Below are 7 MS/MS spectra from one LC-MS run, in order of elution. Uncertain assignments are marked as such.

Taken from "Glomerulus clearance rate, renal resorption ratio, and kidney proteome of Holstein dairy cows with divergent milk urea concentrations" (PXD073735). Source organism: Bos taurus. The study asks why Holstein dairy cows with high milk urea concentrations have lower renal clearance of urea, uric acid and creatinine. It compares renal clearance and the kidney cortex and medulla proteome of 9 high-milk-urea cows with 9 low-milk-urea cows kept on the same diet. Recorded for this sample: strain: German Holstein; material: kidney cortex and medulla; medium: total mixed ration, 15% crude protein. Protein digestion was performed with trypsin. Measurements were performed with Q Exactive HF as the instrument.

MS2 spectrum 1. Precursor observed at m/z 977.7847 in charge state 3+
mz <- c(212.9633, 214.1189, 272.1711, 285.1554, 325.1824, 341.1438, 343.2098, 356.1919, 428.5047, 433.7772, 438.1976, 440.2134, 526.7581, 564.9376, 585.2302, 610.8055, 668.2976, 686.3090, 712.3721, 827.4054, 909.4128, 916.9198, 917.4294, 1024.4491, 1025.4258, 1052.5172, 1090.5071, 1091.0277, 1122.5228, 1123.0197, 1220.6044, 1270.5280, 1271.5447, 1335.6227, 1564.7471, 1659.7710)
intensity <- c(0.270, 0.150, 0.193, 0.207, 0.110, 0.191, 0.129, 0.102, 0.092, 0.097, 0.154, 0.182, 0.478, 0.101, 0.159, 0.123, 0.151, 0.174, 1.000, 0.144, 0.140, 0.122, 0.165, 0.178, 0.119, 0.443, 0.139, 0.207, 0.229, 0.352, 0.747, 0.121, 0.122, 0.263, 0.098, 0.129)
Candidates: {"AAAAAGDASPPQDM(ox)PVQDPAPQDPQGSAPR selected as M+2": "fairly confident"}
Labelled peaks:
b3 214.1189
y2 272.1711
b4 285.1554
internal-PQD 341.1438
y3 343.2098
b5 356.1919
internal-PPQD 438.1976
internal-PVQD 440.2134
y10(2+) 526.7581
internal-PPQDM(ox) 585.2302
y12(2+) 610.8055
b9-H2O 668.2976
b9 686.3090
y7 712.3721
y8 827.4054
y10 1052.5172
y21(2+) 1122.5228
y21(2+)+i 1123.0197
y12 1220.6044
b14 1270.5280
y13 1335.6227

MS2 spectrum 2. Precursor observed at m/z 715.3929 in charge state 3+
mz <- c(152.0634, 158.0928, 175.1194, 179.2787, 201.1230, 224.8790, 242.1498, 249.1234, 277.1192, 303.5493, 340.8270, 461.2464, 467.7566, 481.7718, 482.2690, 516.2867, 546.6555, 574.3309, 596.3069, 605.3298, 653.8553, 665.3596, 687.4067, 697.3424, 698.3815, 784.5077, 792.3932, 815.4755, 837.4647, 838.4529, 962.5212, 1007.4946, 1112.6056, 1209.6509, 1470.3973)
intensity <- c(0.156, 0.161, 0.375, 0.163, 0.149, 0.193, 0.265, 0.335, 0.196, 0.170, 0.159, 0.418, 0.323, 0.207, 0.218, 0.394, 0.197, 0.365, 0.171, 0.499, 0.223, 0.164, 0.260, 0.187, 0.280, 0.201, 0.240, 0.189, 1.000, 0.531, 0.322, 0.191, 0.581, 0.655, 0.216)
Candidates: {"LQTRPSPGPPPAEQLLSQAR selected as M+1": "fairly confident"}
Labelled peaks:
y1-NH3 158.0928
y1 175.1194
internal-LS 201.1230
b2 242.1498
y4 461.2464
b9(2+) 467.7566
b4-NH3 482.2690
b10(2+) 516.2867
y5 574.3309
y11(2+) 605.3298
y12(2+) 653.8553
y6 687.4067
y7 815.4755
b8 837.4647
y10 1112.6056
y11 1209.6509

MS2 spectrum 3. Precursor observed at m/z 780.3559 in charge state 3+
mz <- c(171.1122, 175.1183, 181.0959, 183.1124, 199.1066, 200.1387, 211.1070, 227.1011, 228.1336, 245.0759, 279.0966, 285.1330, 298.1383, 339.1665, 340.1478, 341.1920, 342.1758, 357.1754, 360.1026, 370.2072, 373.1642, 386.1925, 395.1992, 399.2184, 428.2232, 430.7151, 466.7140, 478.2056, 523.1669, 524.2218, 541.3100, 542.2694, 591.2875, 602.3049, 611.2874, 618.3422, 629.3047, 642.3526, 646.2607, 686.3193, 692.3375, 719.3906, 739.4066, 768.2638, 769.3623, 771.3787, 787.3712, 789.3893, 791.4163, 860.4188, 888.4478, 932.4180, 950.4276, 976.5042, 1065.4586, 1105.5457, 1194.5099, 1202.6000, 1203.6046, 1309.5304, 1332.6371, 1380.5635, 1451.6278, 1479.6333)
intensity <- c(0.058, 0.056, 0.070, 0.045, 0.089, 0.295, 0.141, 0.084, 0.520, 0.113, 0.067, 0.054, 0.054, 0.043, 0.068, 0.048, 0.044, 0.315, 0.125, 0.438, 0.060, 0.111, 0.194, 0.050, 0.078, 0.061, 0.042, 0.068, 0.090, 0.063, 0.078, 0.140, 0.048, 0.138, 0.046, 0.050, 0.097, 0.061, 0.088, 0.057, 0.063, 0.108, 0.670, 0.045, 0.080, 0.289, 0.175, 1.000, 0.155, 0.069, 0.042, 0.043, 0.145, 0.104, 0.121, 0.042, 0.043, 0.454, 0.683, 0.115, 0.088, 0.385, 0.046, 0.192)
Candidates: {"HFSGLSGTYDEDAVPTLSP(ox)C(pam)R": "doubtful", "HFSGLSGTYDEDAVP(ox)TLSPC(pam)R": "doubtful"}
Same sequence; the site is what is uncertain.
Labelled peaks for the leading candidate:
y1 175.1183
b2 285.1330
internal-DED 360.1026
y7(2+) 430.7151
b9-H2O(2+) 466.7140
internal-YDED 523.1669
b10-H2O(2+) 524.2218
b5 542.2694
b6-H2O 611.2874
b6 629.3047
b12-H2O(2+) 646.2607
b7 686.3193
b8-H2O 769.3623
b8 787.3712
y7 860.4188
b9-H2O 932.4180
b9 950.4276
b10 1065.4586
b11 1194.5099
b12 1309.5304
b13 1380.5635
a14 1451.6278
b14 1479.6333

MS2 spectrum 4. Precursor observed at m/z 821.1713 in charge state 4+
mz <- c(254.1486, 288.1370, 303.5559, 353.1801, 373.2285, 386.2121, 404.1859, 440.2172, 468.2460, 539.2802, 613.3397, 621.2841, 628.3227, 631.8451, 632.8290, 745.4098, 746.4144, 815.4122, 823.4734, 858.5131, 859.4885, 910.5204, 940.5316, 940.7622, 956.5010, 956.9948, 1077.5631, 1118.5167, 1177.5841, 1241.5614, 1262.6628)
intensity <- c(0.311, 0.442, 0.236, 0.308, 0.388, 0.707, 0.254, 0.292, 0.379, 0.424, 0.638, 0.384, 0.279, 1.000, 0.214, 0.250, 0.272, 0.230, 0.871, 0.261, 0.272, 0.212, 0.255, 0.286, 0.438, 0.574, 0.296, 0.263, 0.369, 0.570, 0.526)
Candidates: {"ASIVDAAPEPSPAPQELSEQPGPTSPLGGLPGGR selected as M+2": "tentative"}
Labelled peaks:
b3-H2O 254.1486
internal-PSPA 353.1801
y4 386.2121
b5-H2O 468.2460
b6-H2O 539.2802
y7 613.3397
b7 628.3227
y14(2+) 631.8451
y9 823.4734
y10 910.5204
y14 1262.6628

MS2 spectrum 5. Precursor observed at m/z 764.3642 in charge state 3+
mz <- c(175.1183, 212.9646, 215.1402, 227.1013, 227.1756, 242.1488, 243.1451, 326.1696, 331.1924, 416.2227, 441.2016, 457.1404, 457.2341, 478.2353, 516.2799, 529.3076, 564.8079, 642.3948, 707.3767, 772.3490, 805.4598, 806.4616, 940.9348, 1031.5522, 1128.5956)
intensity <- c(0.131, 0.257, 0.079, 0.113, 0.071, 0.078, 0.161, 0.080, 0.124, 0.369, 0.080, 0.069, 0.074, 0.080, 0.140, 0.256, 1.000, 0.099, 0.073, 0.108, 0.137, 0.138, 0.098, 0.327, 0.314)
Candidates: {"GLEM(ox)DPIDC(pam)TPPEYILPGSR selected as M+1": "fairly confident"}
Labelled peaks:
y1 175.1183
internal-PE 227.1013
internal-IL 227.1756
internal-DPI 326.1696
y4 416.2227
y9(2+) 516.2799
y5 529.3076
y10(2+) 564.8079
y6 642.3948
b7 772.3490
y7 805.4598
y7+i 806.4616
y9 1031.5522
y10 1128.5956

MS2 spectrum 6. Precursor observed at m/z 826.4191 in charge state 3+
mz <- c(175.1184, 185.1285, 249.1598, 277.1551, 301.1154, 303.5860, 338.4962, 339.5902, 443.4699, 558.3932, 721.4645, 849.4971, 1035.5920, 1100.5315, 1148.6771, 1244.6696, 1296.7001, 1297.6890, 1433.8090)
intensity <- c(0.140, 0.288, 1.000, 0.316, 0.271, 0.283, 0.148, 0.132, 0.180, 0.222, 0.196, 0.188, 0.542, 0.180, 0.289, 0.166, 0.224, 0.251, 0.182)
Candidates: {"YLNDAYQC(pam)ADVIWQYGLLKK selected as M+2": "leaning", "YLN(deam)DAYQC(pam)ADVIWQYGLLKK selected as M+1": "doubtful"}
Either deamidation, or the instrument picked a heavier isotope.
Labelled peaks for the leading candidate:
a2 249.1598
b2 277.1551
internal-NDA 301.1154
y5 558.3932
y6 721.4645
y8 1035.5920
y9 1148.6771
y12 1433.8090

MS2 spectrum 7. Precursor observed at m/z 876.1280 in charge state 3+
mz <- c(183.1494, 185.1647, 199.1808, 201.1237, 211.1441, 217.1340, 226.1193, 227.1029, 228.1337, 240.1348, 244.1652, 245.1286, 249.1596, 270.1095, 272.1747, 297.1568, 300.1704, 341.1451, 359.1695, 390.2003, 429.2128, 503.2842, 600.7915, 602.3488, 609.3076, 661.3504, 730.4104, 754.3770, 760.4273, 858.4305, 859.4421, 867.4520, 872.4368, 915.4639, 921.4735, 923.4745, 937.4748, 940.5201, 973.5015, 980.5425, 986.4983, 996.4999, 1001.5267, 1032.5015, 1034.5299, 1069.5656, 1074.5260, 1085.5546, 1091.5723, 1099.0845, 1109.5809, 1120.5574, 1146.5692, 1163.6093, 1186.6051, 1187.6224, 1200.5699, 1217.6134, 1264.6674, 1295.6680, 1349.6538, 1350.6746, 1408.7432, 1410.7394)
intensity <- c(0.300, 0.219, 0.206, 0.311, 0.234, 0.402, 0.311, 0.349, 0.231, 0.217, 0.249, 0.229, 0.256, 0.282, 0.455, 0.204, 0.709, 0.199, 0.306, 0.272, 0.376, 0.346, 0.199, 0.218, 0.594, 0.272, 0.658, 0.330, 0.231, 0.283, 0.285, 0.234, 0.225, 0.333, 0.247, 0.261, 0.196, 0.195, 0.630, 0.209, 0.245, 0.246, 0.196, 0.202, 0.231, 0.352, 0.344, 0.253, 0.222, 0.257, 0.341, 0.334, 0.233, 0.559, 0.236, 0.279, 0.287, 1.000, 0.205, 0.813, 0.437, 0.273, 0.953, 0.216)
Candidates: {"LWELLEREPELPFNEGAVLNEK selected as M+1": "confident"}
Labelled peaks:
internal-LP-CO 183.1494
internal-LP 211.1441
internal-PF-CO 217.1340
internal-EP 227.1029
internal-LN 228.1337
internal-PF 245.1286
a2 272.1747
b2 300.1704
internal-PFN 359.1695
y3 390.2003
b3 429.2128
y4 503.2842
y11-NH3(2+) 600.7915
y5 602.3488
y11(2+) 609.3076
y7 730.4104
y8 859.4421
y16(2+) 921.4735
b7 940.5201
y9 973.5015
b8 1069.5656
y19(2+) 1099.0845
b19-H2O(2+) 1109.5809
y10 1120.5574
y20(2+) 1163.6093
y11-NH3 1200.5699
y11 1217.6134
b10 1295.6680
b11 1408.7432